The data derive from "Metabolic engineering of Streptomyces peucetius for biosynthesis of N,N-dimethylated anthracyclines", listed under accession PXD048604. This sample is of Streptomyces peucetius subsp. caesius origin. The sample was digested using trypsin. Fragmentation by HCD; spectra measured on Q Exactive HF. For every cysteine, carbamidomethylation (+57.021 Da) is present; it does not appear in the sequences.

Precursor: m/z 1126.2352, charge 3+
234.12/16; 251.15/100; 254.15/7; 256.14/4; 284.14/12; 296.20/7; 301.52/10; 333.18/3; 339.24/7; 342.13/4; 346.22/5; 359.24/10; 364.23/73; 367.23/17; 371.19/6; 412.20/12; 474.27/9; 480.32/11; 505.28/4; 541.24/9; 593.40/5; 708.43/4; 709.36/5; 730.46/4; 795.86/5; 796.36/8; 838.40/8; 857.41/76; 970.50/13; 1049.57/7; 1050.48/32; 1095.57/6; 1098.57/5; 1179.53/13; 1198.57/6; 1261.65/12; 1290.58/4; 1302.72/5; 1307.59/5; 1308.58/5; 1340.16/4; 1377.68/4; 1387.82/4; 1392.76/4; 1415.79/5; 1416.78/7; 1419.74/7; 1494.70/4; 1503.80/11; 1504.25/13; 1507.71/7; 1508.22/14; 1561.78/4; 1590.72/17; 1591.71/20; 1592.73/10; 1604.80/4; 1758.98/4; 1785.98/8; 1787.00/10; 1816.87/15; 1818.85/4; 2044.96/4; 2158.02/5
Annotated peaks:
  1050.48 y10
  1590.72 y14
  1179.53 y11
  1261.65 b24-NH3^2+
  1787.00 b18
  796.36 y14^2+ M+1
  838.40 y8
  1308.58 y12 M+1
  795.86 y14^2+
  709.36 y7
  1307.59 y12
  1758.98 a18
  1290.58 y12-NH3
  505.28 y5
  333.18 y3
Potential peptides:
- LADPETGLARPEAVPVGLPWQEPDEGFTATGR (prob. 0.90)
Chemical formula: C150H230N40O49
Calculated monoisotopic mass: 3375.6735 Da
Precursor error: +3.0 ppm
Share of listed intensity explained: 18%
Bonds covered: 8 of 31
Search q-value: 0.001